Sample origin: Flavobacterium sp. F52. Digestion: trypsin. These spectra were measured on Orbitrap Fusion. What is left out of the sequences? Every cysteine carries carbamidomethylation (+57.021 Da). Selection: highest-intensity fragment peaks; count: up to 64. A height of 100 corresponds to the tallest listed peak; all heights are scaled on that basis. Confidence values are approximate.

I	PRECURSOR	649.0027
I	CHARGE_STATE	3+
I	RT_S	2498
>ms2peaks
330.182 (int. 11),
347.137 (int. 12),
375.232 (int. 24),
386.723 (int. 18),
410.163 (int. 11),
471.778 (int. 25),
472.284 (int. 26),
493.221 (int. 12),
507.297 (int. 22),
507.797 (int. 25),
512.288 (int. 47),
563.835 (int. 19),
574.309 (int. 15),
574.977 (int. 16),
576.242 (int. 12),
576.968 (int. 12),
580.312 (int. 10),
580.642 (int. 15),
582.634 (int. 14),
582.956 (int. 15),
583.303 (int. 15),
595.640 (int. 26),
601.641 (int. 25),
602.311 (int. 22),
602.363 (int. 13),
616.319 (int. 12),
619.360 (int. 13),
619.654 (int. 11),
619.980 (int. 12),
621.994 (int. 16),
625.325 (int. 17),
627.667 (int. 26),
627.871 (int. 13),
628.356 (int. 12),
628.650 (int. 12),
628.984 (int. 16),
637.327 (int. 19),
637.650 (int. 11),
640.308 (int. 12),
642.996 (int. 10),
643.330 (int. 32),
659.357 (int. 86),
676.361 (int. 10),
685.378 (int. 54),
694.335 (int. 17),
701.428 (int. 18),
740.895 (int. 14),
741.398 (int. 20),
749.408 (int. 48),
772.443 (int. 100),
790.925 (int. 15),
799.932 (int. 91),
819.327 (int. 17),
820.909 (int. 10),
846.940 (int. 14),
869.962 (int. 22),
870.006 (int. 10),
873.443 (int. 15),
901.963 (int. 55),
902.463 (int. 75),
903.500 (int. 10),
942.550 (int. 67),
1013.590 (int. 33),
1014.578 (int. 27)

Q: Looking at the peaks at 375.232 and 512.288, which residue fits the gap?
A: The observed gap, 137.056, agrees with the residue mass of histidine (H), 137.059.

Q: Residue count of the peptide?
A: The peptide has 18 residues.

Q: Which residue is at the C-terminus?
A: R (arginine).

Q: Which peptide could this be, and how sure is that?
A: {"AAGM[+15.9949]TQDQLAGILFHSLR": "90%", "ASGMTQDQLAGILFHSLR": "10%"}

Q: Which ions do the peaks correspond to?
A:
330.18 → y(5)++
347.14 → b(4)
375.23 → y(3)
386.72 → y(6)++
471.78 → y(8)++
472.28 → y(8)++ M+1
507.30 → y(9)++
507.80 → y(9)++ M+1
512.29 → y(4)
563.84 → y(10)++
576.24 → b(6)
582.63 → y(15)+++
601.64 → y(16)+++
619.36 → y(11)-NH3++
625.33 → y(17)+++
627.67 → precursor-CH4SO+++
627.87 → y(11)++
643.00 → precursor-H2O+++
643.33 → precursor-NH3+++
659.36 → y(5)
685.38 → y(12)++
740.90 → y(13)-NH3++
741.40 → y(13)-NH3++ M+1
749.41 → y(13)++
772.44 → y(6)
790.93 → y(14)-H2O++
799.93 → y(14)++
819.33 → b(8)
869.96 → y(16)-CH4SO++
873.44 → y(15)++
901.96 → y(16)++
902.46 → y(16)++ M+1
942.55 → y(8)
1013.59 → y(9)